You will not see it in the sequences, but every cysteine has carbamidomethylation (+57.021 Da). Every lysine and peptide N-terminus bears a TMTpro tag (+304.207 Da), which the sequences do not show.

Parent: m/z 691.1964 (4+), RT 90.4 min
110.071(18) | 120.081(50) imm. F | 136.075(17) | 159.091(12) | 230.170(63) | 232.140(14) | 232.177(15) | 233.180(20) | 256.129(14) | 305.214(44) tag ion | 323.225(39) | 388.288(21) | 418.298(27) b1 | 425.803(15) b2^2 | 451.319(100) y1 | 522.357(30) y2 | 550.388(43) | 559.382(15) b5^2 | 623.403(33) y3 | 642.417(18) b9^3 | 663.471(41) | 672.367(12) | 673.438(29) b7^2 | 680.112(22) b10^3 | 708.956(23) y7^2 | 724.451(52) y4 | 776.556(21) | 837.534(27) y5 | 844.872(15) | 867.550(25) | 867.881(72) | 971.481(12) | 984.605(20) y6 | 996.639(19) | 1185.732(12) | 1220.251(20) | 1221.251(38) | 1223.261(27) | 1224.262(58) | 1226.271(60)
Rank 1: LKGPLLN[+0.9840]KFLTTAK 0.98
Calculated mass: 2760.7623 Da; Share of listed intensity explained: 42%; Bond coverage: 10 of 13; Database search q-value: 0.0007; Order not fixed by the main ion series: G3-L5, L6-N7

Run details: Species of origin: Homo sapiens. Digested with trypsin. The measurements used Orbitrap Exploris 480 as the mass spectrometer and HCD for fragmentation.